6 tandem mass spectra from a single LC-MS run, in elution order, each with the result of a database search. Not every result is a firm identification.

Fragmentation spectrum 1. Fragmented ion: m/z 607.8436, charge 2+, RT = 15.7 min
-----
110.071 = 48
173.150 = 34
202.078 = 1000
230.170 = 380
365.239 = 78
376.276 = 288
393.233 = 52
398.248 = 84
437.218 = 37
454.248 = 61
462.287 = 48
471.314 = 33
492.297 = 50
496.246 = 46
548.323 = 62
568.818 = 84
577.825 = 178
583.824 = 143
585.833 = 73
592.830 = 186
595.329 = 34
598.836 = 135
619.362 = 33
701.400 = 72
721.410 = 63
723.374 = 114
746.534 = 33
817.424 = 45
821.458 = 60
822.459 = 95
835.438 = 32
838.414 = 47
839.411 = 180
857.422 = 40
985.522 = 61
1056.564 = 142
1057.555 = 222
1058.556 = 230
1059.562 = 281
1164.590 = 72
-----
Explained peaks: [(376.276, "y1 +K(+229.16)"), (548.323, "y3 +GD"), (619.362, "y4 +A"), (821.458, "y6 +TT"), (393.233, "b1 +(+229.16)-Y"), (595.329, "b3 +TT"), (838.414, "b6 +AGD"), (365.239, "a1"), (598.836, "p-NH3++"), (230.170, "cleaved tag"), (822.459, "y6 M+1"), (839.411, "b6 M+1")]
First choice: (+229.16)-YTTAGDK(+229.16) at M+1
Assignment confidence: likely, 75%
Not ruled out: none found

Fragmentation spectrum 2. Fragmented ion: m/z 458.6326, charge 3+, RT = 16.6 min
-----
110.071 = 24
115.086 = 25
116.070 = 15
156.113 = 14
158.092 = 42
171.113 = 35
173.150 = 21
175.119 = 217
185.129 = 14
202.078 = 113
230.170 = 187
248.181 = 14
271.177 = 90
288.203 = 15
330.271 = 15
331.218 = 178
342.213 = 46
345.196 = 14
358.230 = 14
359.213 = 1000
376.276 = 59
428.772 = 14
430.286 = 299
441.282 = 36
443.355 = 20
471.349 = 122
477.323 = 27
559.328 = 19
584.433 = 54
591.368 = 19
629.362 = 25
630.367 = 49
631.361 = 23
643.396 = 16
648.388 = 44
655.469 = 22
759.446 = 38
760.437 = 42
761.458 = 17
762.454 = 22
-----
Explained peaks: [(376.276, "y1 +K(+229.16)"), (477.323, "y2 +T"), (591.368, "y3 +N"), (648.388, "y4 +G"), (471.349, "b2 +K(+229.16)L"), (584.433, "b3 +I"), (655.469, "b4 +A"), (631.361, "y4-NH3"), (330.271, "a1"), (443.355, "a2"), (230.170, "cleaved tag")]
First choice: K(+229.16)LIAAGNTK(+229.16)
Assignment confidence: likely, 80%
Not ruled out: (+229.16)-KLIAAGNTK(+229.16), long shot, 5%
Too few site-determining ions to place the modification firmly.

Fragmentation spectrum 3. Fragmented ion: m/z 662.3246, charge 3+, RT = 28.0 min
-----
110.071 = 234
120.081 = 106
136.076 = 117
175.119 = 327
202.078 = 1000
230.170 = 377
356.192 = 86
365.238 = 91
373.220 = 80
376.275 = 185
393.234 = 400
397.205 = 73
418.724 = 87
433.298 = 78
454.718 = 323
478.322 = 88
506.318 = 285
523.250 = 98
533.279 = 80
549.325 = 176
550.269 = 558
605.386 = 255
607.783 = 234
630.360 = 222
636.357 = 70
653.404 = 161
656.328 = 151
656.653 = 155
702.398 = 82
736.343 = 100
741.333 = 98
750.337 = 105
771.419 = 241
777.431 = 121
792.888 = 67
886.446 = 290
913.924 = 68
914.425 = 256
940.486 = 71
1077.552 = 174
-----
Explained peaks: [(175.119, "y1 +R"), (373.220, "y3 +PT"), (630.360, "y6 +GSI"), (777.431, "y7 +F"), (940.486, "y8 +Y"), (1077.552, "y9 +H"), (607.783, "y10++ +D(+21.98)"), (771.419, "b5"), (523.250, "b7++ +D(+21.98)H"), (750.337, "b11++"), (356.192, "y3-NH3"), (741.333, "b11-H2O++"), (656.328, "p-H2O+++"), (656.653, "p-NH3+++"), (110.071, "imm(H)"), (120.081, "imm(F)"), (136.076, "imm(Y)"), (230.170, "cleaved tag")]
First choice: (+229.16)-GQQLDDHYFGSIPTR with a sodium ion in place of a proton (+21.982 Da); the site is not settled
Assignment confidence: very likely, 90%
Not ruled out: none found

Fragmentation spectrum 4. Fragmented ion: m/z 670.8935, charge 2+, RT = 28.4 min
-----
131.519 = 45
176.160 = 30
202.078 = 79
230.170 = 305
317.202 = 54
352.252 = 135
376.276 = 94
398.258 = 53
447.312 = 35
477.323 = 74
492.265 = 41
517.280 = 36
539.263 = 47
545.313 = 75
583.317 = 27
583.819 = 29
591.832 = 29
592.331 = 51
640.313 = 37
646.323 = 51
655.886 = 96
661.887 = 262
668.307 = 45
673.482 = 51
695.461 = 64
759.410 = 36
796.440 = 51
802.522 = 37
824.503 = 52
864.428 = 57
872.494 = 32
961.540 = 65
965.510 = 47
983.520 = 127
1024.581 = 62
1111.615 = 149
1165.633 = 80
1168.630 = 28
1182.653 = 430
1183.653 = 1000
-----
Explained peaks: [(376.276, "y1 +K(+229.16)"), (447.312, "y2 +A"), (673.482, "y4 +LI"), (802.522, "y5 +E"), (1024.581, "y7 +AE(+21.98)"), (317.202, "b1 +(+229.16)-S"), (539.263, "b3 +AE(+21.98)"), (668.307, "b4 +E"), (965.510, "b7 +LIA"), (640.313, "a4"), (661.887, "p-H2O++"), (230.170, "cleaved tag")]
First choice: (+229.16)-SAEELIAK(+229.16) and a sodium ion in place of a proton (+21.982 Da), position not fixed by the fragments
Assignment confidence: likely, 70%
Not ruled out: none found

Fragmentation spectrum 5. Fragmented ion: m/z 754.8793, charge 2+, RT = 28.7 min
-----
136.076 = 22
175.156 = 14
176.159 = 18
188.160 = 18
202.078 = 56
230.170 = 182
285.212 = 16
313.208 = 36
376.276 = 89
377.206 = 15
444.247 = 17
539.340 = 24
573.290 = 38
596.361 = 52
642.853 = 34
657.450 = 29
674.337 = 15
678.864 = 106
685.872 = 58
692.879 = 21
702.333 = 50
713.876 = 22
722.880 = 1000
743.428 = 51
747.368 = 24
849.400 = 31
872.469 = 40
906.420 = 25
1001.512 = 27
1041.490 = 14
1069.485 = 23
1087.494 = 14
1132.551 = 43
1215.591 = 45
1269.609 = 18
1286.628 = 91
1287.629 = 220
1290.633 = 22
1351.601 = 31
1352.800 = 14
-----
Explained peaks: [(376.276, "y1 +K(+229.16)"), (539.340, "y2 +Y"), (596.361, "y3 +G"), (743.428, "y4 +F"), (872.469, "y5 +E"), (1001.512, "y6 +E"), (1132.551, "y7 +M"), (377.206, "b1 +(+229.16)-M(+15.99)"), (444.247, "b2-CH4SO"), (573.290, "b3-CH4SO"), (702.333, "b4-CH4SO"), (849.400, "b5-CH4SO"), (906.420, "b6-CH4SO"), (1069.485, "b7-CH4SO"), (722.880, "p-CH4SO++"), (136.076, "imm(Y)"), (230.170, "cleaved tag")]
First choice: (+229.16)-M(+15.99)MEEFGYK(+229.16)
Assignment confidence: very likely, 90%
Not ruled out: none found
Precursor mass error: -1.1 ppm
Share of listed intensity explained: 65%

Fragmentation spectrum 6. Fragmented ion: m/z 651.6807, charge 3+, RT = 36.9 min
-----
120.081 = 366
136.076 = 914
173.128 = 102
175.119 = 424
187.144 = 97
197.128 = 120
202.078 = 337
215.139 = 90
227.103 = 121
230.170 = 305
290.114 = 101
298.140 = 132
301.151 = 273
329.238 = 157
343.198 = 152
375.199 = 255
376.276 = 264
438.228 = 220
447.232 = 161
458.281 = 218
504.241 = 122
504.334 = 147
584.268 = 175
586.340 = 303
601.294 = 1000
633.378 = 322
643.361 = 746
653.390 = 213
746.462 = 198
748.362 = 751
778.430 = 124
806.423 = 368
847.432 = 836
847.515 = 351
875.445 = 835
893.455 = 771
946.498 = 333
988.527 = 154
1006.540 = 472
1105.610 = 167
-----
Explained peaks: [(175.119, "y1 +R"), (375.199, "y3 +AE"), (504.241, "y4 +E"), (601.294, "y5 +P"), (301.151, "y5++"), (748.362, "y6 +F"), (847.432, "y7 +V"), (946.498, "y8 +V"), (458.281, "b2 +(+229.16)-ID"), (586.340, "b3 +Q"), (643.361, "b4 +G"), (806.423, "b5 +Y"), (893.455, "b6 +S"), (1006.540, "b7 +L"), (1105.610, "b8 +V"), (584.268, "y5-NH3"), (875.445, "b6-H2O"), (988.527, "b7-H2O"), (778.430, "a5"), (227.103, "internal-PE"), (298.140, "internal-PEA"), (120.081, "imm(F)"), (136.076, "imm(Y)"), (230.170, "cleaved tag")]
First choice: (+229.16)-IDQGYSLVVFPEAER at M+1
Assignment confidence: near certain, 99%
Not ruled out: none found
Share of listed intensity explained: 77%

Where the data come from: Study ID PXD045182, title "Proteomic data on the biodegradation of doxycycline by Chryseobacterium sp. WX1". Sample source (organism): Chryseobacterium sp. P567. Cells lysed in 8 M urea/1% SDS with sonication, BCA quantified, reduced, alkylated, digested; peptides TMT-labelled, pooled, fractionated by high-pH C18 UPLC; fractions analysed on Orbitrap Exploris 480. Recorded for this sample: strain: WX1; material: cells; time: 24 h; medium: doxycycline degradation medium. Enzyme: trypsin. The spectra come from Orbitrap Exploris 480, and fragmentation was by HCD.